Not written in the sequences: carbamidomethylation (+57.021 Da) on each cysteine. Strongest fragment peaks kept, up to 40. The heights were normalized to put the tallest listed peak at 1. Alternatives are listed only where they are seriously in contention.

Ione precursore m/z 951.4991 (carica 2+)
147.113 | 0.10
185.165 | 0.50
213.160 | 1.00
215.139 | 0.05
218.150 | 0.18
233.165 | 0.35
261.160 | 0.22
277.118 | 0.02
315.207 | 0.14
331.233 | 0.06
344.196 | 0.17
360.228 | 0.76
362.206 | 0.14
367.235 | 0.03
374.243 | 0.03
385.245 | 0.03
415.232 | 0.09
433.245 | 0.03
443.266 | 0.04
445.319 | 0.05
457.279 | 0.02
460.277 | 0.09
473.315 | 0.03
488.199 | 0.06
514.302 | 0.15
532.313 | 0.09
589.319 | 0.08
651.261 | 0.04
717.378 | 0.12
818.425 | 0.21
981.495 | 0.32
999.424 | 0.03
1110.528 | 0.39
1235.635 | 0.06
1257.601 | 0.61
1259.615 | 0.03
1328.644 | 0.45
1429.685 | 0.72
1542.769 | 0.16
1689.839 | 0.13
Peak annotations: 147.113 [y1] | 218.150 [y2] | 331.233 [y3] | 460.277 [y4] | 589.319 [y5] | 717.378 [y6] | 818.425 [y7] | 981.495 [y8] | 1110.528 [y9] | 1257.601 [y10] | 1328.644 [y11] | 1429.685 [y12] | 1542.769 [y13] | 1689.839 [y14] | 213.160 [b2] | 360.228 [b3] | 473.315 [b4] | 185.165 [a2] | 445.319 [a4] | 215.139 [internal IT] | 233.165 [internal IF-28] | 261.160 [internal IF] | 277.118 [internal FE] | 344.196 [internal FIT-18] | 362.206 [internal FIT] | 374.243 [internal IFI] | 433.245 [internal FITA] | 488.199 [internal TQEE]
Best match: VIFITAFEYTQEEIAK (confidence 0.99)
PTMs: none
Chemical formula: C90H136N18O27
Precursor mass error: +0.7 ppm
Bond coverage: 14 of 15
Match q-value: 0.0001
Measured neutral mass: 1900.984 Da
Residues the ladder does not order: V1-I2

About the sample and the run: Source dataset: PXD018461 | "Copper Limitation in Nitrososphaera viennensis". Sample source (organism): Nitrososphaera viennensis EN76. Recorded for this sample: strain: EN76; material: cells; treatment: copper limitation (TETA chelator); time: 13 days; extract: TRIzol protein extract. The sample was digested using trypsin. Note that the instrument was Q Exactive Plus. The software merged each recognised isotope cluster into one peak at charge 1.